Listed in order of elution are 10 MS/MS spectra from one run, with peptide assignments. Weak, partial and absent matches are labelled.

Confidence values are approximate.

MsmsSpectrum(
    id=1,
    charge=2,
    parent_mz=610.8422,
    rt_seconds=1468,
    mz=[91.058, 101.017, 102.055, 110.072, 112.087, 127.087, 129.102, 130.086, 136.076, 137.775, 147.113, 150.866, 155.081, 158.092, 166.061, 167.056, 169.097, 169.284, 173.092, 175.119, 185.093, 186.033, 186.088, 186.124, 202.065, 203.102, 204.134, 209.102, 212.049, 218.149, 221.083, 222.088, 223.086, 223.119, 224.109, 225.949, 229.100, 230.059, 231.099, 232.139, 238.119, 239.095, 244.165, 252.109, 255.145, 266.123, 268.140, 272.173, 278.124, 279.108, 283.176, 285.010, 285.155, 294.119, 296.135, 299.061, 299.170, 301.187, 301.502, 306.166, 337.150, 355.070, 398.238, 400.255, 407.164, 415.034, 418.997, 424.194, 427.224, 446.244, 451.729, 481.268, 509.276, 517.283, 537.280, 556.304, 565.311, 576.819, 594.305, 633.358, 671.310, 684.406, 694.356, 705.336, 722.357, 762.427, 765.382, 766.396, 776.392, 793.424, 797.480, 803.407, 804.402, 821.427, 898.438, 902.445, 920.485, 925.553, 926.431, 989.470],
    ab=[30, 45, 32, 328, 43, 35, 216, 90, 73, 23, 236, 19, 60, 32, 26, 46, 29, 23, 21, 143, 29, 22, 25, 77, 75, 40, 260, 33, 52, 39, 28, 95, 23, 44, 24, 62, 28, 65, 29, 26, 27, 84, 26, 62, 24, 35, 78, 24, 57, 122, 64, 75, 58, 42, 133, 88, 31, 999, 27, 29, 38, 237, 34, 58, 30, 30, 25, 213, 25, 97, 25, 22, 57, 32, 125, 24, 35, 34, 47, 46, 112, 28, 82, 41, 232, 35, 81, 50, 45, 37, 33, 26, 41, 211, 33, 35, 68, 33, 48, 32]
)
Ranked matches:
* [Carbamidomethyl]-THQIGQVVPGK, 0.50
* TH[Carbamidomethyl]QIGQVVPGK, 0.25
* something else, 0.25
Positional isomers that this scan does not fully resolve.
Labelled peaks for the first candidate: 147.113 y1, 204.134 y2, 301.187 y3, 400.255 y4, 684.406 y7, 797.480 y8, 925.553 y9, 296.135 b2, 424.194 b3, 537.280 b4, 594.305 b5, 722.357 b6, 821.427 b7, 920.485 b8, 509.276 b9²⁺, 129.102 y1-H2O, 130.086 y1-NH3, 186.124 y2-H2O, 283.176 y3-H2O, 278.124 b2-H2O, 407.164 b3-NH3, 705.336 b6-NH3, 803.407 b7-H2O, 804.402 b7-NH3, 268.140 a2, 127.087 internal-PG-CO, 155.081 internal-PG, 158.092 internal-GQ-CO, 186.088 internal-GQ, 266.123 internal-HQ, 285.155 internal-GQV, 299.170 internal-QIG, 398.238 internal-IGQV, 110.072 imm. H

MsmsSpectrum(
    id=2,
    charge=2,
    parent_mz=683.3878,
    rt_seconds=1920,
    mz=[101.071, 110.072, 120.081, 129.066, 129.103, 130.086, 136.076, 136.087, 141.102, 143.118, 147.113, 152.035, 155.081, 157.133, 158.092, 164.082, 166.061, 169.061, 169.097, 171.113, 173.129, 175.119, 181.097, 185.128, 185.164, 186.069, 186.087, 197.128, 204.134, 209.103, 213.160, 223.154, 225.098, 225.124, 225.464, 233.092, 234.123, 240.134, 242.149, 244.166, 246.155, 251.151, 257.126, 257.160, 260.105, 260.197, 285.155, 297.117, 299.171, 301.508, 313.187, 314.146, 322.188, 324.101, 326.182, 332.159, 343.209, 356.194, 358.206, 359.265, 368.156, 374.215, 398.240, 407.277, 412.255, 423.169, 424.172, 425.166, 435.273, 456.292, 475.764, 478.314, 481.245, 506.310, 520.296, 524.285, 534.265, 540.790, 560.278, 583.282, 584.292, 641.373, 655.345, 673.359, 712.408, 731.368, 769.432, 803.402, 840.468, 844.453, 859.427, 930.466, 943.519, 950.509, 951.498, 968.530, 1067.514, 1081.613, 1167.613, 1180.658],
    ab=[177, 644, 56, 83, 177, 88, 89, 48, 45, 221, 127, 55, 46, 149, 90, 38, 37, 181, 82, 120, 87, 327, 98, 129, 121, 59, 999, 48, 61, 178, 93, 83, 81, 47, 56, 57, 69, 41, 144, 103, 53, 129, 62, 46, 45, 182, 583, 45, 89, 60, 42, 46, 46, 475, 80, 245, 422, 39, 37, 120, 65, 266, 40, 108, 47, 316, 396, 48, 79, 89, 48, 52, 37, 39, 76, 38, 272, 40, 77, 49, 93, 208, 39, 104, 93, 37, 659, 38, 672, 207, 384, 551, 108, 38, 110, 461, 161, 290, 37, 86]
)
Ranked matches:
* GQVLQAGAGQIPAR, 0.99
Labelled peaks: 175.119 y1, 246.155 y2, 343.209 y3, 456.292 y4, 641.373 y6, 712.408 y7, 769.432 y8, 840.468 y9, 968.530 y10, 1081.613 y11, 186.087 b2, 285.155 b3, 398.240 b4, 326.182 y3-NH3, 951.498 y10-NH3, 169.061 b2-NH3, 158.092 a2, 257.160 a3, 257.126 internal-QAG, 299.171 internal-GQI, 313.187 internal-LQA, 314.146 internal-GAGQ, 412.255 internal-VLQA, 101.071 imm. Q

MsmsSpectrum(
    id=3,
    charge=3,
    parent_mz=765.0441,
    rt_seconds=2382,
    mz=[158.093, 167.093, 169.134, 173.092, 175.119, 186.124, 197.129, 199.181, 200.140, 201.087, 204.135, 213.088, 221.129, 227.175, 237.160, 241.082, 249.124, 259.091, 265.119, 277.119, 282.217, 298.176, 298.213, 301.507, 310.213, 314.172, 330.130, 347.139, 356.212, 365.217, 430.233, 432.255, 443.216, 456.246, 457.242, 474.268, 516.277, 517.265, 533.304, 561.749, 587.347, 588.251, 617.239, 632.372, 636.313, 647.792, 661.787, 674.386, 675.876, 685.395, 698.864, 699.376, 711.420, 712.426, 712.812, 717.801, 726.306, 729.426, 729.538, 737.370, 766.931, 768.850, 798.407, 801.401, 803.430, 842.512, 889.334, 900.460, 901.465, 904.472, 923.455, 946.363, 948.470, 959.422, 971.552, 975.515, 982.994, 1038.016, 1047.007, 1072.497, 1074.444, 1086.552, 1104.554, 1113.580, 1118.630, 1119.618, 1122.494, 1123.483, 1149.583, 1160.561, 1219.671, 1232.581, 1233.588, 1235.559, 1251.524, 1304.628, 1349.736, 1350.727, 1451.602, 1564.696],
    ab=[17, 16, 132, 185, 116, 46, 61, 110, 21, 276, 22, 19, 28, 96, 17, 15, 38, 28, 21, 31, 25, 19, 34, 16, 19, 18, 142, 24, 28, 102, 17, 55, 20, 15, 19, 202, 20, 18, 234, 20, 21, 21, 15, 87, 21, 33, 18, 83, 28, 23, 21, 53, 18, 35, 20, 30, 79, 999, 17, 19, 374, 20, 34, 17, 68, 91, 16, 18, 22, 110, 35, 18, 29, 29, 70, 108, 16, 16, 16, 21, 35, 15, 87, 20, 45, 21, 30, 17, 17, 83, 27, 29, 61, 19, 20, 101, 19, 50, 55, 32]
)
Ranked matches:
* AEEYGSH[Carbamidomethyl]DKTFEIPVTGTVR, 0.40
* AEEYGSHDK[Carbamidomethyl]TFEIPVTGTVR, 0.20
* AEEYGSHD[Carbamidomethyl]KTFEIPVTGTVR, 0.10
* something else, 0.30
Positional isomers that this scan does not fully resolve.
Labelled peaks for the first candidate: 175.119 y1, 432.255 y4, 533.304 y5, 632.372 y6, 729.426 y7, 365.217 y7²⁺, 842.512 y8, 971.552 y9, 1118.630 y10, 1219.671 y11, 674.386 y12²⁺, 1047.007 y18²⁺, 201.087 b2, 330.130 b3, 946.363 b8, 1074.444 b9, 588.251 b10²⁺, 661.787 b11²⁺, 1451.602 b12, 726.306 b12²⁺, 1564.696 b13, 158.093 y1-NH3, 516.277 y5-NH3, 711.420 y7-H2O, 356.212 y7-H2O²⁺, 1038.016 y18-H2O²⁺, 717.801 b12-NH3²⁺, 173.092 a2, 169.134 internal-PV-CO, 197.129 internal-PV, 221.129 internal-TF-CO, 241.082 internal-EE-H2O, 249.124 internal-TF, 259.091 internal-EE, 277.119 internal-FE, 298.176 internal-PVT, 310.213 internal-IPV, 456.246 internal-PVTGT

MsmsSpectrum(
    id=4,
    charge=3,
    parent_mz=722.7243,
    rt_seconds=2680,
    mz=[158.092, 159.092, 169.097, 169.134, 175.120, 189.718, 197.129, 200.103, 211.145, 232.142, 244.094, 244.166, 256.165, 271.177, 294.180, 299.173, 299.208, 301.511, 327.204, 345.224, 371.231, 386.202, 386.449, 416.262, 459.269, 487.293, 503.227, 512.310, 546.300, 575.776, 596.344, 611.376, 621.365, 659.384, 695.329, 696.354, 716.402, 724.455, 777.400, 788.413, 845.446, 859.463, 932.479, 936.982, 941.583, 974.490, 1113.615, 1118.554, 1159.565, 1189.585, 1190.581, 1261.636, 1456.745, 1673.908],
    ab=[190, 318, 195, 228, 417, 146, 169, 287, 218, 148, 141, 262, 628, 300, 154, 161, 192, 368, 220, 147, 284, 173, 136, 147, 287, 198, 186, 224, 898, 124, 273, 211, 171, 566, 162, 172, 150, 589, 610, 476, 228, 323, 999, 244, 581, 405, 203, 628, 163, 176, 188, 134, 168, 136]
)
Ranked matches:
* AAGISPLPPVTGQDAEISGVQR picked at isotope +3, 0.99
Labelled peaks: 175.120 y1, 459.269 y4, 546.300 y5, 659.384 y6, 859.463 y8, 974.490 y9, 1159.565 y11, 1456.745 y14, 777.400 y15²⁺, 200.103 b3, 158.092 y1-NH3, 386.202 y7-NH3²⁺, 294.180 internal-PPV

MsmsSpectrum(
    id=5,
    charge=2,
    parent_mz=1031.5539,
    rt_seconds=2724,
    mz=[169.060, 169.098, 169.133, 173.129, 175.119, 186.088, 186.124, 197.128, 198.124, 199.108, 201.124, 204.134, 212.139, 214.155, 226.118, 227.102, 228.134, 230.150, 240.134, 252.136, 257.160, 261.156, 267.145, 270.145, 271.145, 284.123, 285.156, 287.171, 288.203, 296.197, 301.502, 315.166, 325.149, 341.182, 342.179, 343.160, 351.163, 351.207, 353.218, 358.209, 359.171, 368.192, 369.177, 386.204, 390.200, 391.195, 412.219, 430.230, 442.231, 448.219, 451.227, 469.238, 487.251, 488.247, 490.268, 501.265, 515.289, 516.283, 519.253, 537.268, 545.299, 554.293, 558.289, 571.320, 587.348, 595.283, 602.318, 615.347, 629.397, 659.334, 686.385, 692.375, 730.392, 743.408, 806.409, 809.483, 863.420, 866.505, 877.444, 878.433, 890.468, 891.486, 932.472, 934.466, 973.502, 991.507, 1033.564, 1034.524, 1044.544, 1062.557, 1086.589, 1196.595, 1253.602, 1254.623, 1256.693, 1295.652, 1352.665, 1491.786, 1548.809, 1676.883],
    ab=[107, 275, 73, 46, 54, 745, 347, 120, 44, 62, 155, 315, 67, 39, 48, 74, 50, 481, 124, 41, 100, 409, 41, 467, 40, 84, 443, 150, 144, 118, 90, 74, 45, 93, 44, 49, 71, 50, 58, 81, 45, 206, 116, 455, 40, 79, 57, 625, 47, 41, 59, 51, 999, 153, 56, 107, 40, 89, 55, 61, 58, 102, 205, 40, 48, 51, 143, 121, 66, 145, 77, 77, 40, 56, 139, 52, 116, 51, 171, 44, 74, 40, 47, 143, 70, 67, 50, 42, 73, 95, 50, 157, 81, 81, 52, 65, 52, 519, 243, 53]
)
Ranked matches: unassigned

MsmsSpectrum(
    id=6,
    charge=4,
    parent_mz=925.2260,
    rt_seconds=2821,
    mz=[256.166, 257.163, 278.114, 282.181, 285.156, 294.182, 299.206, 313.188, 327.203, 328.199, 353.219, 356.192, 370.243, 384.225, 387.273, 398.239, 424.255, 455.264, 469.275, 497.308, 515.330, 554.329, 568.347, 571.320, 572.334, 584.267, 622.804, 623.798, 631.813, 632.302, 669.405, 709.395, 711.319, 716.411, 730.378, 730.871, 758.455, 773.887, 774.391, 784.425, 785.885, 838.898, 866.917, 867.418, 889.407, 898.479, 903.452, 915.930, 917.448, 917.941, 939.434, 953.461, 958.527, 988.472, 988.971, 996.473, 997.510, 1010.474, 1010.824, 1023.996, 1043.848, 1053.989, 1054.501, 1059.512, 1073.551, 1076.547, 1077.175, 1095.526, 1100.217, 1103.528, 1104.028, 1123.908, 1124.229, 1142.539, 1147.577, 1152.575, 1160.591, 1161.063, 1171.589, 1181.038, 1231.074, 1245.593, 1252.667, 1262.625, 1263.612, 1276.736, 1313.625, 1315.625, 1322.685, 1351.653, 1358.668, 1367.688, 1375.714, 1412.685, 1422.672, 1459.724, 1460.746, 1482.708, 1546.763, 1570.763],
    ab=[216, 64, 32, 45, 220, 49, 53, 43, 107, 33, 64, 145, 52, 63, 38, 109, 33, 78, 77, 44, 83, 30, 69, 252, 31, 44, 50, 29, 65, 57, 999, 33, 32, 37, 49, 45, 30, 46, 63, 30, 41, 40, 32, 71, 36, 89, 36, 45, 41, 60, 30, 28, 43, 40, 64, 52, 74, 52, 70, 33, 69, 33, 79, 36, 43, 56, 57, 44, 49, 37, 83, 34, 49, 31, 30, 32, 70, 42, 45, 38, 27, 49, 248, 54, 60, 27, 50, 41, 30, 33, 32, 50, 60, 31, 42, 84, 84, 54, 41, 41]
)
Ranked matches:
* IAAAAAVVPLRDGAVATGDATGAGHDDPSAVNDPGQVLR picked at isotope +2, 0.90
Labelled peaks: 387.273 y3, 515.330 y4, 669.405 y6, 784.425 y7, 898.479 y8, 1252.667 y12, 1367.688 y13, 1482.708 y14, 838.898 y16²⁺, 953.461 y19²⁺, 988.971 y20²⁺, 1076.547 y33³⁺, 1100.217 y34³⁺, 1123.908 y35³⁺, 1147.577 y36³⁺, 256.166 b3, 327.203 b4, 398.239 b5, 469.275 b6, 568.347 b7, 1276.736 b14, 370.243 y3-NH3, 1262.625 b28-NH3²⁺, 299.206 a4, 285.156 internal-AVN, 313.188 internal-AAAV, 584.267 internal-PSAVND

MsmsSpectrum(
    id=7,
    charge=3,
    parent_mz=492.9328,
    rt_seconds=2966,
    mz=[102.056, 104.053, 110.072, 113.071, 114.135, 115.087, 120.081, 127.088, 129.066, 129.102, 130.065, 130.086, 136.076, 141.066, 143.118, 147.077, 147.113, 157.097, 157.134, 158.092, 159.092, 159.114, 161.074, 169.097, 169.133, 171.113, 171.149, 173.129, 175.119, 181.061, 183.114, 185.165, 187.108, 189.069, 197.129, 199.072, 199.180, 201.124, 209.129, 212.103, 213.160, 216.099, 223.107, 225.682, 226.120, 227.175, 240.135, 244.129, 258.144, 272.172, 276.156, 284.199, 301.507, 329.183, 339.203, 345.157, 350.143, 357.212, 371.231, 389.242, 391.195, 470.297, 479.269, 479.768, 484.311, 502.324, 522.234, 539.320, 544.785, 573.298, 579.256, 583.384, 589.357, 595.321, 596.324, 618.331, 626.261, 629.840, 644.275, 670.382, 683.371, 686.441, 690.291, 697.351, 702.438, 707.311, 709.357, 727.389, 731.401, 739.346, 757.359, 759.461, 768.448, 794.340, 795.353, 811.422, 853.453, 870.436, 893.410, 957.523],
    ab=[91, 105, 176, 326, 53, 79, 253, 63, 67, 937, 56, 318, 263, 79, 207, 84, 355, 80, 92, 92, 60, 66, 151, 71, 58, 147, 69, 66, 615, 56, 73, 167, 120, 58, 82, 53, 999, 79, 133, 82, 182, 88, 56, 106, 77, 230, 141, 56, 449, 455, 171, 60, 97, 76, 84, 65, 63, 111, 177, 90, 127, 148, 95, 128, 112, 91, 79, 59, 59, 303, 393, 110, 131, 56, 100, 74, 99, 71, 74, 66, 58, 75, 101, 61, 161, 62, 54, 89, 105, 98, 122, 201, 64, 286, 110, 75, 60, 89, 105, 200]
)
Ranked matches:
* VSGLILVSQGMSER picked at isotope +1, 0.90
Labelled peaks: 175.119 y1, 391.195 y3, 522.234 y4, 579.256 y5, 707.311 y6, 794.340 y7, 893.410 y8, 187.108 b2, 244.129 b3, 357.212 b4, 470.297 b5, 583.384 b6, 158.092 y1-NH3, 690.291 y6-NH3, 345.157 y6-H2O²⁺, 169.097 b2-H2O, 226.120 b3-H2O, 339.203 b4-H2O, 159.114 a2, 102.056 imm. E, 104.053 imm. M

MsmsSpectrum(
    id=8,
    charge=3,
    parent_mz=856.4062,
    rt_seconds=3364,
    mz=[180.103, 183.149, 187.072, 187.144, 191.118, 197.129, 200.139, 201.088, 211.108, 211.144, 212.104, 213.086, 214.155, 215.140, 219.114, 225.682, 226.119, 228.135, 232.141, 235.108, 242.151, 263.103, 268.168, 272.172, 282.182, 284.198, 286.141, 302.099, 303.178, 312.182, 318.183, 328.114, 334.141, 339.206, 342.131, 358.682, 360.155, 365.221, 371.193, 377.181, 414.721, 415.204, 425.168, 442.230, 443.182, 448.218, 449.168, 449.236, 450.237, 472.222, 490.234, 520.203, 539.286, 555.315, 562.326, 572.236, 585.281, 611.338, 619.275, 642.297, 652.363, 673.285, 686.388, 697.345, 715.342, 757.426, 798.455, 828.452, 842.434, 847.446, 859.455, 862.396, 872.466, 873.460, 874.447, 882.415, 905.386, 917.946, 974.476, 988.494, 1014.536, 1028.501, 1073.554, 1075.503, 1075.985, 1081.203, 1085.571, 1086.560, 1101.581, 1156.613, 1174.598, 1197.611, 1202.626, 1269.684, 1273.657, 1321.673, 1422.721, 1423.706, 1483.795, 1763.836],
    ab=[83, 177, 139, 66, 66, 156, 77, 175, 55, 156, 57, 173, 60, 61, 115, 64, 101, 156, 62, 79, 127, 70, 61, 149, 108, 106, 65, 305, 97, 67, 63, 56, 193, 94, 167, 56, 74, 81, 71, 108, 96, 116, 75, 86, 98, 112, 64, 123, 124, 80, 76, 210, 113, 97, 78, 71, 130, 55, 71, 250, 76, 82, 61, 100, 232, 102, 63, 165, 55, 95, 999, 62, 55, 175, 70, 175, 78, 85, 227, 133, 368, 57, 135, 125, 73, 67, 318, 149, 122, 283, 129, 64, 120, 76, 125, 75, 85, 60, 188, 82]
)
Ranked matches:
* DADFAVLAPDETFTVDPAELHHR picked at isotope +1, 0.90
Labelled peaks: 312.182 y2, 449.236 y3, 562.326 y4, 859.455 y7, 974.476 y8, 1073.554 y9, 1174.598 y10, 1321.673 y11, 1422.721 y12, 1763.836 y15, 882.415 y15²⁺, 917.946 y16²⁺, 187.072 b2, 302.099 b3, 449.168 b4, 520.203 b5, 619.275 b6, 842.434 y7-NH3, 282.182 internal-LAP, 284.198 internal-AVL, 318.183 internal-FAV, 334.141 internal-ADF, 342.131 internal-PDE, 443.182 internal-PDET

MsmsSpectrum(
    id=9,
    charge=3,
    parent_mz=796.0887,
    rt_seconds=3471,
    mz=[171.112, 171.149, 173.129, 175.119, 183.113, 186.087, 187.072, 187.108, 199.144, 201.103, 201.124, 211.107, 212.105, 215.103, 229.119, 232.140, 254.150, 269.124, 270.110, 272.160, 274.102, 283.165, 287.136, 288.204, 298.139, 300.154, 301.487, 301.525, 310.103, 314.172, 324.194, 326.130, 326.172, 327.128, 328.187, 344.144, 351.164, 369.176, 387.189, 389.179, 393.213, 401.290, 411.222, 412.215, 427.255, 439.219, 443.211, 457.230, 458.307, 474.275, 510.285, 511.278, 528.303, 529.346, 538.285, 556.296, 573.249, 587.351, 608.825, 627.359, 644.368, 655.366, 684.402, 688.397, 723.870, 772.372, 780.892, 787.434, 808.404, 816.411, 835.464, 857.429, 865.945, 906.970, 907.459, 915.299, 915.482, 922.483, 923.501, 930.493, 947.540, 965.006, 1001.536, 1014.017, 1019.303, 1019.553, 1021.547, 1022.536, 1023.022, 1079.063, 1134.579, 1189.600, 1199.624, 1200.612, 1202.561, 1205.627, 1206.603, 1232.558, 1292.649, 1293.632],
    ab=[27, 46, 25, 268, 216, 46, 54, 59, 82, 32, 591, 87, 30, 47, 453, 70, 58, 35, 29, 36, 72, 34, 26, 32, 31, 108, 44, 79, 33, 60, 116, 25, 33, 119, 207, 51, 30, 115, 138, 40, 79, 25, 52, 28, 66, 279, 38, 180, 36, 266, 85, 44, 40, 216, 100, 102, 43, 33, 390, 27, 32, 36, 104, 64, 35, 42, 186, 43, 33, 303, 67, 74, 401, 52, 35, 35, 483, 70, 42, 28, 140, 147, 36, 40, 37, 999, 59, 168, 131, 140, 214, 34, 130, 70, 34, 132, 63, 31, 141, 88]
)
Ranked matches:
* EVLDVVVANTEPGDFRDQLLR picked at isotope +1, 0.99
Labelled peaks: 175.119 y1, 288.204 y2, 401.290 y3, 529.346 y4, 644.368 y5, 947.540 y7, 474.275 y7²⁺, 608.825 y10²⁺, 723.870 y12²⁺, 780.892 y13²⁺, 816.411 y14²⁺, 865.945 y15²⁺, 915.482 y16²⁺, 965.006 y17²⁺, 1022.536 y18²⁺, 1079.063 y19²⁺, 229.119 b2, 457.230 b4, 556.296 b5, 655.366 b6, 1199.624 y10-NH3, 772.372 y13-NH3²⁺, 857.429 y15-NH3²⁺, 906.970 y16-NH3²⁺, 1014.017 y18-NH3²⁺, 211.107 b2-H2O, 324.194 b3-H2O, 439.219 b4-H2O, 538.285 b5-H2O, 922.483 b9-NH3, 201.124 a2, 528.303 a5, 171.112 internal-VA, 171.149 internal-VV-CO, 186.087 internal-AN, 187.108 internal-DV-CO, 199.144 internal-VV, 215.103 internal-DV, 269.124 internal-ANT-H2O, 270.110 internal-PGD, 287.136 internal-ANT, 314.172 internal-DVV, 328.187 internal-VLD, 427.255 internal-VLDV

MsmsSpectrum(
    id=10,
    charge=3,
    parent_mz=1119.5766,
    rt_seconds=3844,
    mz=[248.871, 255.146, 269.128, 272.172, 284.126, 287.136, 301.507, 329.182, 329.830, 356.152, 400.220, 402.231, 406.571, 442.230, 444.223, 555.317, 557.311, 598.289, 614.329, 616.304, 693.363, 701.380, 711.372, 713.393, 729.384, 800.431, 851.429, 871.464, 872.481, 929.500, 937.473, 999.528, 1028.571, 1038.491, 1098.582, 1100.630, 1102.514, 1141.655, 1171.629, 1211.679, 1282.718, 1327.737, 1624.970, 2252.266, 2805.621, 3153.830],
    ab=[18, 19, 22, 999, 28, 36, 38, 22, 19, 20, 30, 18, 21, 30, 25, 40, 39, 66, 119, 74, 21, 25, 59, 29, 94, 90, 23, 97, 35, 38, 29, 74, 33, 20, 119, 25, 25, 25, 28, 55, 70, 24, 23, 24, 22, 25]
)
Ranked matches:
* LSGAASELPSTGVLC[Carbamidomethyl]TAN[Deamidated]GSSIAIVQASVGLGDPR, 0.70
* LSGAASELPSTGVLC[Carbamidomethyl]TANGSSIAIVQASVGLGDPR picked at isotope +1, 0.20
A deamidated peptide is hard to tell from a heavier isotope of the unmodified one.
Labelled peaks for the first candidate: 272.172 y2, 444.223 y4, 557.311 y5, 614.329 y6, 713.393 y7, 800.431 y8, 871.464 y9, 999.528 y10, 1098.582 y11, 1211.679 y12, 1282.718 y13, 329.182 b4, 400.220 b5, 616.304 b7, 729.384 b8, 255.146 y2-NH3, 598.289 b7-H2O, 711.372 b8-H2O, 269.128 internal-QAS-H2O, 287.136 internal-QAS, 442.230 internal-PSTGV, 555.317 internal-PSTGVL

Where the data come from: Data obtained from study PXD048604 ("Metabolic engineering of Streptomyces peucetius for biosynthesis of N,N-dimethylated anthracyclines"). The sample was prepared from Streptomyces peucetius subsp. caesius. The protease here was trypsin. Fragmentation: HCD; instrument: Q Exactive HF.